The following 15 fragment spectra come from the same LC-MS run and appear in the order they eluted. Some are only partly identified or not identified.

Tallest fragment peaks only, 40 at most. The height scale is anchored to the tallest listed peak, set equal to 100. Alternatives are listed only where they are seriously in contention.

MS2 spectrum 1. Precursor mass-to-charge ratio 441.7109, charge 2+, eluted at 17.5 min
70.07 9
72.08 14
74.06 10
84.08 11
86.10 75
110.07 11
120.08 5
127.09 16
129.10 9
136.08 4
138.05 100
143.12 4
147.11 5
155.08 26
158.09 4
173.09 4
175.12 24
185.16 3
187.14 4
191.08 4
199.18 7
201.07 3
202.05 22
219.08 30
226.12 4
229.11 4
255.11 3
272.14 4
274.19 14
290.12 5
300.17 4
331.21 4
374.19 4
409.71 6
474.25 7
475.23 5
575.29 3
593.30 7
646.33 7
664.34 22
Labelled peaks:
- 175.12: y1
- 274.19: y2
- 593.30: y4
- 664.34: y5
- 219.08: b2
- 290.12: b3
- 158.09: y1-NH3
- 474.25: y3-H2O
- 475.23: y3-NH3
- 575.29: y4-H2O
- 646.33: y5-H2O
- 155.08: b2-CH4SO
- 226.12: b3-CH4SO
- 191.08: a2
- 409.71: precursor-CH4SO^2
- 72.08: imm V
- 74.06: imm T
Best match: AM(ox)ATW(diox)VR
Probability correct: 90%
PTMs: oxidation on M2 and dioxidation on W5
Calculated monoisotopic mass: 881.4065 Da
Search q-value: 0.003
Observed mass: 881.407 Da

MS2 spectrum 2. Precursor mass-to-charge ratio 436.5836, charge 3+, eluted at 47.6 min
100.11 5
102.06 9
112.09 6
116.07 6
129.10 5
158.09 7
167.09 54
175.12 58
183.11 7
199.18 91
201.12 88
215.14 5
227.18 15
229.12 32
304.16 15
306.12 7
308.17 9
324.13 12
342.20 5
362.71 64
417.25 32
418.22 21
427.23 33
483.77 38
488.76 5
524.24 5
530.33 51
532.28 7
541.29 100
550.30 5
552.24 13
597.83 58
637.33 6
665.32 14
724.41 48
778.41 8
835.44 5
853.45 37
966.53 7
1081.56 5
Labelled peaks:
- 175.12: y1
- 304.16: y2
- 417.25: y3
- 530.33: y4
- 724.41: y5
- 362.71: y5^2
- 853.45: y6
- 427.23: y6^2
- 966.53: y7
- 483.77: y7^2
- 1081.56: y8
- 541.29: y8^2
- 597.83: y9^2
- 227.18: b2
- 342.20: b3
- 778.41: b6
- 158.09: y1-NH3
- 835.44: y6-H2O
- 418.22: y6-H2O^2
- 532.28: y8-H2O^2
- 199.18: a2
- 201.12: int(LD-CO)
- 229.12: int(LD)
- 306.12: int(EH(cam)-H2O)
- 308.17: int(H(cam)L)
- 324.13: int(EH(cam))
- 550.30: int(IEH(cam)L)
- 552.24: int(DIEH(cam))
- 102.06: imm E
- 112.09: imm R-NH3
Best match: ILDIEH(cam)LLER
Probability correct: 75%
Other contenders: other (25%)
Observed mass: 1306.729 Da

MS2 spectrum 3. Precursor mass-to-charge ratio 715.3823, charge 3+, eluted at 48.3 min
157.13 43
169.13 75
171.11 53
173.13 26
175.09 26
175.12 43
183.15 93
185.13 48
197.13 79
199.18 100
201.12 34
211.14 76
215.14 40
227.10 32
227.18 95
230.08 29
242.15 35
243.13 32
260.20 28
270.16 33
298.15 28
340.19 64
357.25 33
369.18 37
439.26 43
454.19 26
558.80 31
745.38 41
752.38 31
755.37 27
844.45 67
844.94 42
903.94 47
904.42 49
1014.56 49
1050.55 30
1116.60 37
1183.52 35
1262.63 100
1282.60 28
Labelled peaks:
- 260.20: y2
- 752.38: y6
- 1050.55: y10
- 1262.63: y12
- 197.13: b2
- 439.26: b4
- 169.13: a2
- 242.15: int(AGL)
- 340.19: int(PLE)
Best match: VPLEW(ox)IKPDGAGLTEDFIK
Probability correct: 35%
Other contenders: other (65%)
Observed mass: 2143.125 Da

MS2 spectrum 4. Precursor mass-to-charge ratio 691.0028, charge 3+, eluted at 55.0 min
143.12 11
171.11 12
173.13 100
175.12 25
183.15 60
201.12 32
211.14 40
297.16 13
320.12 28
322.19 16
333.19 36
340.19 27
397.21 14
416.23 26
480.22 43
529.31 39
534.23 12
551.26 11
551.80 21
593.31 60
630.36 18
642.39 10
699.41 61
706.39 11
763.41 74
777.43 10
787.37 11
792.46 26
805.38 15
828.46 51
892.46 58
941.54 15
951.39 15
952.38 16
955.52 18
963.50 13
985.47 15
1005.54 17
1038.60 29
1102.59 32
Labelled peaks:
- 175.12: y1
- 333.19: y3
- 480.22: y4
- 593.31: y5
- 297.16: y5^2
- 706.39: y6
- 763.41: y7
- 892.46: y8
- 1005.54: y9
- 1102.59: y10
- 551.80: y10^2
- 201.12: b2
- 416.23: y4-CH4SO
- 529.31: y5-CH4SO
- 642.39: y6-CH4SO
- 699.41: y7-CH4SO
- 828.46: y8-CH4SO
- 941.54: y9-CH4SO
- 1038.60: y10-CH4SO
- 951.39: b9-NH3
- 173.13: a2
- 143.12: int(GI-CO)
- 171.11: int(GI)
- 183.15: int(PL-CO)
- 211.14: int(PL)
- 340.19: int(PLE)
- 397.21: int(PLEG)
Best match: SIEN(deam)SMGFTPLEGIIM(ox)GTR with an M+1 precursor
Probability correct: 90%
PTMs: deamidation on N4 and oxidation on M16
Calculated monoisotopic mass: 2068.9809 Da
Source protein: Acetate kinase (ackA, F4LVK7)
Observed mass: 2069.987 Da (M+1 peak)

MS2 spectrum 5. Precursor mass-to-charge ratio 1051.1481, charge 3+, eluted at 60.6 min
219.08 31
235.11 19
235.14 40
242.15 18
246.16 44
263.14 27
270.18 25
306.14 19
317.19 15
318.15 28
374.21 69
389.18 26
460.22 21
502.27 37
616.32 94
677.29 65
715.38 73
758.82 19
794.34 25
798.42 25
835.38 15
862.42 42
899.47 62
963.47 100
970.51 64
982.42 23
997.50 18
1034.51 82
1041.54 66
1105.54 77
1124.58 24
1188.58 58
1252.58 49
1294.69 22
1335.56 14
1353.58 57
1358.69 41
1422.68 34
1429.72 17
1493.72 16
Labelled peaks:
- 246.16: y2
- 317.19: y3
- 374.21: y4
- 502.27: y5
- 616.32: y6
- 715.38: y7
- 1252.58: y12
- 1422.68: y14
- 1493.72: y15
- 263.14: b2
- 835.38: b8
- 982.42: b9
- 1353.58: b12
- 1335.56: b12-H2O
- 235.14: a2
- 242.15: int(AGL)
- 306.14: int(AYA)
Best match: VYGTDDLAM(ox)WNAYAAAGLMAATM(diox)VNQGAAR
Probability correct: 20%
Other contenders: VYGTDDLAM(ox)WNAYAAAGLM(diox)AATMVNQGAAR (15%); other (65%)
These differ only in where the modification sits.
Observed mass: 3150.422 Da

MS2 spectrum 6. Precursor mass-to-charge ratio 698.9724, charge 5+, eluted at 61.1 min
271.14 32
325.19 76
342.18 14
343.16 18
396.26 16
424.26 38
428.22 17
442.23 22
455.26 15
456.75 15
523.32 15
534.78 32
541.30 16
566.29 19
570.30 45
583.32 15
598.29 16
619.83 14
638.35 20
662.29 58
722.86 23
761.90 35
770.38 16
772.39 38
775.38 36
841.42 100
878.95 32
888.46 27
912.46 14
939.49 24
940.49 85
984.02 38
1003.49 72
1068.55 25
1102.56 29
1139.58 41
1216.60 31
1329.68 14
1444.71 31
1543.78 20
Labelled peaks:
- 662.29: y6
- 775.38: y7
- 888.46: y8
- 1003.49: y9
- 1102.56: y10
- 1216.60: y11
- 1329.68: y12
- 1444.71: y13
- 722.86: y13^2
- 1543.78: y14
- 772.39: y14^2
- 878.95: y16^2
- 984.02: y18^2
- 770.38: b7
- 841.42: b8
- 940.49: b9
- 1068.55: b10
- 534.78: b10^2
- 1139.58: b11
- 570.30: b11^2
- 619.83: b12^2
- 761.90: b15^2
- 598.29: y6-CH4SO
- 939.49: y9-CH4SO
- 271.14: int(VGN)
- 325.19: int(NIP)
- 342.18: int(AVGN)
- 343.16: int(DLN)
- 424.26: int(PINV)
- 442.23: int(VDLN)
- 523.32: int(PINVV)
- 638.35: int(PINVVD)
Best match: GVIFHTDAVQAVGNIPINVVDLNVDLLSM(ox)SGHK with an M+2 precursor
Probability correct: 98%
PTMs: oxidation on M29
Calculated monoisotopic mass: 3487.8133 Da
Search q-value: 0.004
Source protein: Cysteine desulfurase IscS (iscS, A3DDC6)
Observed mass: 3489.826 Da (M+2 peak)

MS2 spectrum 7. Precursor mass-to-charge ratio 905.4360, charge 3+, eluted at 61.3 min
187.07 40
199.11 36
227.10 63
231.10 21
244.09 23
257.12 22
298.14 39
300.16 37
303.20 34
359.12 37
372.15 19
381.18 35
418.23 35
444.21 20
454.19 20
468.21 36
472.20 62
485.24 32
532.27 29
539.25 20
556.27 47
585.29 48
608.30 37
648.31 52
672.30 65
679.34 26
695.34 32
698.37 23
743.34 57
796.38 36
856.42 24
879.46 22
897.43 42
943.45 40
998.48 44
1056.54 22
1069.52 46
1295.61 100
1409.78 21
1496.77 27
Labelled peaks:
- 303.20: y3
- 418.23: y4
- 532.27: y5
- 695.34: y6
- 796.38: y7
- 897.43: y8
- 998.48: y9
- 1069.52: y10
- 1295.61: y12
- 648.31: y12^2
- 187.07: b2
- 300.16: b3
- 485.24: b5
- 556.27: b6
- 468.21: b5-NH3
- 539.25: b6-NH3
- 199.11: int(EP-CO)
- 227.10: int(EP)
- 244.09: int(EGG)
- 257.12: int(NAA)
- 298.14: int(PEA)
Best match: DAINAAITYLEGGEPEATTTYNN(deam)GVK with an M+1 precursor
Probability correct: 90%
PTMs: deamidation on N23
Calculated monoisotopic mass: 2712.2766 Da
Source protein: Periplasmic sugar-binding protein (rbsB, B5Y8T2)
Observed mass: 2713.286 Da (M+1 peak)

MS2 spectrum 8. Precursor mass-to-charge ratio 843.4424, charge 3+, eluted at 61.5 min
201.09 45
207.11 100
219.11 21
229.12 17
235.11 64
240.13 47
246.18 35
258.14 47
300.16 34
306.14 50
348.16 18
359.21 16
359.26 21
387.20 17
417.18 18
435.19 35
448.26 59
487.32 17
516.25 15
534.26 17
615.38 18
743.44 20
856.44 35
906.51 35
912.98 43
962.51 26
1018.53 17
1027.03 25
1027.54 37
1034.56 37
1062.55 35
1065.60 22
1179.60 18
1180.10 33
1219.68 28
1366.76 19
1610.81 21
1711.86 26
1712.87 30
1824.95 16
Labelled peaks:
- 246.18: y2
- 359.26: y3
- 487.32: y4
- 615.38: y5
- 743.44: y6
- 906.51: y7
- 1034.56: y8
- 1219.68: y9
- 1366.76: y10
- 1610.81: y12
- 1711.86: y13
- 856.44: y13^2
- 1824.95: y14
- 912.98: y14^2
- 962.51: y15^2
- 1027.03: y16^2
- 1062.55: y17^2
- 1179.60: y19^2
- 258.14: b3
- 240.13: b3-H2O
- 387.20: b4-H2O
- 201.09: int(AE)
- 207.11: int(SF-CO)
- 219.11: int(FA)
- 229.12: int(EV)
- 235.11: int(SF)
- 300.16: int(AEV)
- 306.14: int(SFA)
- 348.16: int(FAE)
- 435.19: int(SFAE)
- 1027.54: y16^2 M+1
- 1180.10: y19^2 M+1
- 1712.87: y13 M+1
Best match: AVSFAEVLTDEFK(cam)QYQQQIVK
Probability correct: 90%
PTMs: carbamidomethylation on K13
Calculated monoisotopic mass: 2527.2959 Da
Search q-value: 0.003
Source protein: Serine hydroxymethyltransferase (glyA, A3DEB1)
Observed mass: 2527.305 Da

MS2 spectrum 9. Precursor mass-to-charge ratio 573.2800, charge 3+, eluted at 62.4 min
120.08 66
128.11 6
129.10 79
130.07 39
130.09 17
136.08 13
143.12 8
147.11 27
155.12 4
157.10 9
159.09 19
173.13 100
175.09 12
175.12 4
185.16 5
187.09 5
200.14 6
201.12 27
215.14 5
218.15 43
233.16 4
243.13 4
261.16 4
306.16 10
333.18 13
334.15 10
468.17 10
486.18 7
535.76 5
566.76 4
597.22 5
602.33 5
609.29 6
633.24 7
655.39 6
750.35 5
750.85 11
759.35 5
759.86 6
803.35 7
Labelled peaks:
- 147.11: y1
- 218.15: y2
- 333.18: y3
- 486.18: y4
- 633.24: y5
- 803.35: y7
- 535.76: y10^2
- 759.35: y13^2
- 201.12: b2
- 129.10: y1-H2O
- 130.09: y1-NH3
- 200.14: y2-H2O
- 468.17: y4-H2O
- 750.35: y13-H2O^2
- 750.85: y13-NH3^2
- 173.13: a2
- 233.16: int(LF-CO)
- 261.16: int(LF)
- 306.16: int(FW-CO)
- 334.15: int(FW)
- 120.08: imm F
- 159.09: imm W
- 759.86: y13^2 M+1
Best match: TVFWNGPLGLFEDAK with an aluminium ion in place of three protons (+23.958 Da) (unlocalised)
Probability correct: 90%
Source protein: Phosphoglycerate kinase (pgk, B5Y8I0)
Observed mass: 1716.818 Da

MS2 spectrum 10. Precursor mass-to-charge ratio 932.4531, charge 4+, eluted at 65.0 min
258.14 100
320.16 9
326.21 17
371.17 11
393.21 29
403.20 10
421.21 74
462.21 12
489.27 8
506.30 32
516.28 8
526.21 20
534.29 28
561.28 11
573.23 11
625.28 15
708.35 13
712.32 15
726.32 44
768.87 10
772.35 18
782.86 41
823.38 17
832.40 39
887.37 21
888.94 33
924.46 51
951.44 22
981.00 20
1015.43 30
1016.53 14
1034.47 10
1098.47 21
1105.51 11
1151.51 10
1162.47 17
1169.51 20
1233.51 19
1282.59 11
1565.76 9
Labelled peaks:
- 526.21: y4
- 625.28: y5
- 772.35: y6
- 887.37: y7
- 1015.43: y9
- 1162.47: y10
- 1233.51: y11
- 258.14: b3
- 421.21: b4
- 534.29: b5
- 1098.47: y10-CH4SO
- 1169.51: y11-CH4SO
- 1282.59: y12-CH4SO
- 403.20: b4-H2O
- 516.28: b5-H2O
- 393.21: a4
- 506.30: a5
- 320.16: int(GVY)
- 371.17: int(PIC(cam))
- 573.23: int(PIC(cam)SD)
Best match: TGVYIPIC(cam)SDGGIVHDYHIVLALAM(ox)GADFVMM(diox)GR
Probability correct: 20%
Other contenders: TGVYIPIC(cam)SDGGIVHDYHIVLALAM(ox)GADFVM(diox)MGR (20%); other (60%)
These differ only in where the modification sits.
Observed mass: 3725.783 Da

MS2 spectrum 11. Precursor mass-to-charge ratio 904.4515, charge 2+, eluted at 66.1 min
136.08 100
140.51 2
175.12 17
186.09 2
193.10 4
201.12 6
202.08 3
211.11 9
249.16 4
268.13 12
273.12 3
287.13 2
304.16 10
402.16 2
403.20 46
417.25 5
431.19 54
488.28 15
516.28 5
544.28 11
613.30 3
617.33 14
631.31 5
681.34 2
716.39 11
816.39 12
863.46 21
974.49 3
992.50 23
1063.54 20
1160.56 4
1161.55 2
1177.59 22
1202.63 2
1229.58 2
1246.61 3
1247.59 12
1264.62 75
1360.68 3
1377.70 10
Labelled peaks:
- 175.12: y1
- 304.16: y2
- 417.25: y3
- 488.28: y4
- 617.33: y5
- 716.39: y6
- 863.46: y7
- 992.50: y8
- 1063.54: y9
- 1177.59: y10
- 1264.62: y11
- 1377.70: y12
- 211.11: b2
- 268.13: b3
- 431.19: b4
- 544.28: b5
- 631.31: b6
- 816.39: b8
- 287.13: y2-NH3
- 974.49: y8-H2O
- 1160.56: y10-NH3
- 1246.61: y11-H2O
- 1247.59: y11-NH3
- 1360.68: y12-NH3
- 193.10: b2-H2O
- 613.30: b6-H2O
- 403.20: a4
- 516.28: a5
- 186.09: int(NA)
- 201.12: int(IS)
- 202.08: int(SN)
- 273.12: int(SNA)
- 402.16: int(SNAE)
- 136.08: imm Y
Best match: LN(-nh3)GYISNAEFVEAIER
Probability correct: 75%
Other contenders: other (25%)
Observed mass: 1806.888 Da

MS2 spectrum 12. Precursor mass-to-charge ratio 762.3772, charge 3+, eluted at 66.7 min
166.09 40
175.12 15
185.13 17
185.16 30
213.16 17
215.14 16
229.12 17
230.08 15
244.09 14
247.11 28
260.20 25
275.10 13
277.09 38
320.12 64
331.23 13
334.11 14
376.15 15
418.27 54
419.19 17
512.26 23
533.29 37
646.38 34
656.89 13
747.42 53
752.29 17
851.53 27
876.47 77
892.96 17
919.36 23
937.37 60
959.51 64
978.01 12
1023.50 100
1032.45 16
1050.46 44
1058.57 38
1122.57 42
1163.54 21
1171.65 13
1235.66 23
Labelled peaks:
- 260.20: y2
- 331.23: y3
- 418.27: y4
- 533.29: y5
- 646.38: y6
- 747.42: y7
- 876.47: y8
- 320.12: b3
- 419.19: b4
- 752.29: b7
- 937.37: b10
- 1050.46: b11
- 1163.54: b12
- 919.36: b10-H2O
- 1032.45: b11-H2O
- 185.13: int(AL)
- 215.14: int(TL)
- 229.12: int(LD)
- 244.09: int(GEG)
- 247.11: int(VM(ox))
- 334.11: int(M(ox)GE)
Best match: DGFVM(ox)GEGAGIIIMETLDSALK with an M+2 precursor
Probability correct: 90%
PTMs: oxidation on M5
Calculated monoisotopic mass: 2282.1174 Da
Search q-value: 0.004
Source protein: 3-oxoacyl-[acyl-carrier-protein] synthase 2 (fabF, F4LTK8)
Observed mass: 2284.110 Da (M+2 peak)

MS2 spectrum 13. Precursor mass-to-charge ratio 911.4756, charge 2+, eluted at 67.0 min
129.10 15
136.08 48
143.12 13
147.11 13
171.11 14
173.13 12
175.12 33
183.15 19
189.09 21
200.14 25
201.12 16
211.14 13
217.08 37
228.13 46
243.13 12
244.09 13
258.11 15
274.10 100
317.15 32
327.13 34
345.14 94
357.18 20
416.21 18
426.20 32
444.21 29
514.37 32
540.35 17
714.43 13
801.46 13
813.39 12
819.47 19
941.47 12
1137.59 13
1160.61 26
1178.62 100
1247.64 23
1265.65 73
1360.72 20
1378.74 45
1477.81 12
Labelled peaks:
- 175.12: y1
- 514.37: y4
- 819.47: y6
- 1178.62: y9
- 1265.65: y10
- 1378.74: y11
- 1477.81: y12
- 217.08: b2
- 274.10: b3
- 345.14: b4
- 444.21: b5
- 801.46: y6-H2O
- 1160.61: y9-H2O
- 1247.64: y10-H2O
- 1360.72: y11-H2O
- 327.13: b4-H2O
- 426.20: b5-H2O
- 189.09: a2
- 317.15: a4
- 416.21: a5
- 143.12: int(AV-CO)
- 171.11: int(AV)
- 173.13: int(LS-CO)
- 201.12: int(LS)
- 228.13: int(GAV)
- 258.11: int(EGA)
- 357.18: int(EGAV)
Best match: SEGAVLSPFDSW(diox)LILR
Probability correct: 85%
Other contenders: other (15%)
PTMs: dioxidation on W12
Calculated monoisotopic mass: 1820.9309 Da
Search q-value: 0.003
Source protein: Cys/Met metabolism pyridoxal-phosphate-dependent protein (Cthe_2799, A3DJ69)
Observed mass: 1820.937 Da

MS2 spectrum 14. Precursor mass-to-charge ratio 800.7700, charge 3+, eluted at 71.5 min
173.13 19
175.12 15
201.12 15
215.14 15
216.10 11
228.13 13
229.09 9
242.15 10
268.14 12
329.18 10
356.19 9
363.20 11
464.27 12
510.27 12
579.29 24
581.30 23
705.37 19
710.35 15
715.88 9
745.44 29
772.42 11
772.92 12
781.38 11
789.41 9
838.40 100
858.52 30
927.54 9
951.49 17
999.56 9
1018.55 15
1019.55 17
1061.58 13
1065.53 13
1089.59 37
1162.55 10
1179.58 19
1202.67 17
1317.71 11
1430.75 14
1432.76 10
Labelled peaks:
- 175.12: y1
- 363.20: y3
- 510.27: y4
- 581.30: y5
- 710.35: y6
- 781.38: y7
- 838.40: y8
- 951.49: y9
- 1065.53: y10
- 1179.58: y11
- 705.37: y20^3
- 1162.55: y11-NH3
- 268.14: b2-NH3
- 745.44: b7-NH3
- 858.52: b8-NH3
- 1089.59: b10-NH3
- 1202.67: b11-NH3
- 1430.75: b13-NH3
- 715.88: b13-NH3^2
- 772.42: b14-NH3^2
- 228.13: int(IN)
- 229.09: int(NN)
- 242.15: int(LGA)
- 356.19: int(NLGA)
- 772.92: b14-NH3^2 M+1
Best match: QRPLGPLLC(cam)AINNLGAEAFSTR with an M+2 precursor
Probability correct: 85%
Other contenders: other (15%)
PTMs: carbamidomethylation on C9
Calculated monoisotopic mass: 2397.2587 Da
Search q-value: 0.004
Source protein: 3-phosphoshikimate 1-carboxyvinyltransferase (aroA, A3DK03)
Observed mass: 2399.288 Da (M+2 peak)

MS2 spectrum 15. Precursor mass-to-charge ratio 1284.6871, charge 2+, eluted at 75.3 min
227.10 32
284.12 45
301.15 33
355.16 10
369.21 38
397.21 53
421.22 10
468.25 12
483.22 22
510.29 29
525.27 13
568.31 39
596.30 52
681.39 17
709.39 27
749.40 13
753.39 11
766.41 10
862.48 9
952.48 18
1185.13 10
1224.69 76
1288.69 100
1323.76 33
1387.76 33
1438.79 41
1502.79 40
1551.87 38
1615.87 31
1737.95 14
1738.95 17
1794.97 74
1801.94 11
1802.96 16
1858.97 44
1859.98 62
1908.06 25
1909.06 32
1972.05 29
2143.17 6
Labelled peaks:
- 421.22: y3
- 749.40: y6
- 862.48: y7
- 1288.69: y11
- 1387.76: y12
- 1502.79: y13
- 1615.87: y14
- 1801.94: y15
- 1858.97: y16
- 1972.05: y17
- 483.22: b6
- 596.30: b7
- 709.39: b8
- 766.41: b9
- 952.48: b10
- 1224.69: y11-CH4SO
- 1323.76: y12-CH4SO
- 1438.79: y13-CH4SO
- 1551.87: y14-CH4SO
- 1737.95: y15-CH4SO
- 1794.97: y16-CH4SO
- 1908.06: y17-CH4SO
- 568.31: a7
- 681.39: a8
- 284.12: int(PEG)
- 355.16: int(GAPE)
- 397.21: int(PEGI)
- 510.29: int(PEGII)
- 1738.95: y15-CH4SO M+1
- 1802.96: y15 M+1
- 1859.98: y16 M+1
- 1909.06: y17-CH4SO M+1
Best match: AGAPEGIIGWIDVPSLELTNLVM(ox)R with an M+1 precursor
Probability correct: 90%
PTMs: oxidation on M23
Calculated monoisotopic mass: 2566.3465 Da
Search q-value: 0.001
Source protein: Aldehyde-alcohol dehydrogenase (Cthe_0423, A3DCI2)
Observed mass: 2567.360 Da (M+1 peak)

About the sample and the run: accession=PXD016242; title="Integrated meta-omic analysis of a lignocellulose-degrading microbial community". The proteins were cleaved with trypsin. Fragment spectra were generated by HCD and measured on Q Exactive.